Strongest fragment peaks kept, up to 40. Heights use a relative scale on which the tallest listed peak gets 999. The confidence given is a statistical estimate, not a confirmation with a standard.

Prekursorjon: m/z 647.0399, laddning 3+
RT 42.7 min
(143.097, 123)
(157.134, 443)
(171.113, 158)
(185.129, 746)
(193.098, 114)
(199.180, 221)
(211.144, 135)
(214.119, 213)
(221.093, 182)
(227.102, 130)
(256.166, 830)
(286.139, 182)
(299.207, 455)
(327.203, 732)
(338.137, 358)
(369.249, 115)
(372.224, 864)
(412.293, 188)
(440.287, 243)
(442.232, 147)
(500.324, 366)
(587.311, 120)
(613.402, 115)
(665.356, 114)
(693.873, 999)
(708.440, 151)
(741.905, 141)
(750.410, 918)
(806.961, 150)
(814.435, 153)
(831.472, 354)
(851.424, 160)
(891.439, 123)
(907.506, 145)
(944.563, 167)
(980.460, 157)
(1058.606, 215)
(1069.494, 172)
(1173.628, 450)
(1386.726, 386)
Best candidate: LAAAILGGVDNIW[+31.9898]IKPGAK - fairly high, 90%
Mass error: +2.1 ppm | Intensity explained: 81% | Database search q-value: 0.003 | Neutral mass: 1938.098 Da
Fragment assignments:
ion	m/z
y4	372.224
y5 +K	500.324
y6 +I	613.402
y7 +W[+31.9898]	831.472
y8 +I	944.563
y9 +N	1058.606
y10 +D	1173.628
y10 2+	587.311
y12 2+ +GV	665.356
y13 +G	1386.726
y13 2+	693.873
y14 2+ +L	750.410
y15 2+ +I	806.961
b2 +LA	185.129
b3 +A	256.166
b4 +A	327.203
b5 +I	440.287
y7-NH3	814.435
y14-NH3 2+	741.905
a2	157.134
a4	299.207
a5	412.293
LG internal	171.113
AAA internal	214.119
AAIL internal	369.249
VDNI internal	442.232

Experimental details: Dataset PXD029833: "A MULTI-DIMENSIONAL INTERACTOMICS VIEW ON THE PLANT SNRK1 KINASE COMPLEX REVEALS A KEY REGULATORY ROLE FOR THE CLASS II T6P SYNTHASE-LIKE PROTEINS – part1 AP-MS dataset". The sample was obtained from Arabidopsis thaliana. Proteins were subjected to digestion with trypsin.